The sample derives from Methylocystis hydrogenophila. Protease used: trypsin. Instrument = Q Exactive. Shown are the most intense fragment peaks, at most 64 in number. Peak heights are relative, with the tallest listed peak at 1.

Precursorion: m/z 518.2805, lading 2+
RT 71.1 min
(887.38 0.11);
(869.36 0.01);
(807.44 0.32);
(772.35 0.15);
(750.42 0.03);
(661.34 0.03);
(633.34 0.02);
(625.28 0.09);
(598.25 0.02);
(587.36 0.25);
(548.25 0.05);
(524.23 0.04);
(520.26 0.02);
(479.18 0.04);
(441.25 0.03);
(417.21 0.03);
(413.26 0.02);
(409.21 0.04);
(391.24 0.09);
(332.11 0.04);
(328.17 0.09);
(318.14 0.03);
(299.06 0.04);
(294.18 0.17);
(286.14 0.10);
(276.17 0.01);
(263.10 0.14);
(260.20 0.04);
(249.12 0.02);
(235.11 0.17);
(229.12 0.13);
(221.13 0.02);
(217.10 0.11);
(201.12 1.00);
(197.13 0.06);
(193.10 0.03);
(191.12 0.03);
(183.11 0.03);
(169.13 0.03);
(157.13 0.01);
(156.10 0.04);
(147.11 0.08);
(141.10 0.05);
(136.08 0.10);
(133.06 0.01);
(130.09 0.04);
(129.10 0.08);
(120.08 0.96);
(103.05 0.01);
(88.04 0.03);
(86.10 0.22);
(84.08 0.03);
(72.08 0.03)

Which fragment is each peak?
72.08 is V immonium | 84.08 is K-NH3 immonium | 86.10 is L/I immonium | 88.04 is a1 | 129.10 is y1-H2O | 130.09 is y1-NH3 | 136.08 is Y immonium | 147.11 is y1 | 169.13 is internal PV-CO | 197.13 is internal PV | 201.12 is a2 | 229.12 is b2 | 260.20 is y2 | 286.14 is b3 | 294.18 is y5^2 | 318.14 is internal GYP | 328.17 is internal PVM | 391.24 is y3 | 417.21 is internal GYPV | 441.25 is internal PVML | 587.36 is y5 | 750.42 is y6 | 807.44 is y7

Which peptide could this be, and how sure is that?
DIGYPVMLK
Confidence: 99%

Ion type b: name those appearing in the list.
b2 and b3.

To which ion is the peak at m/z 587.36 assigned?
m/z 587.36 is due to y5, that is, the last 5 residues (PVMLK), charge 1+.

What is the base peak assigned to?
Identity of m/z 201.12: a2 - the first 2 residues (DI), charge 1+, minus CO.

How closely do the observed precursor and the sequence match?
We calculate m/z 518.2808, so the error is -0.6 ppm.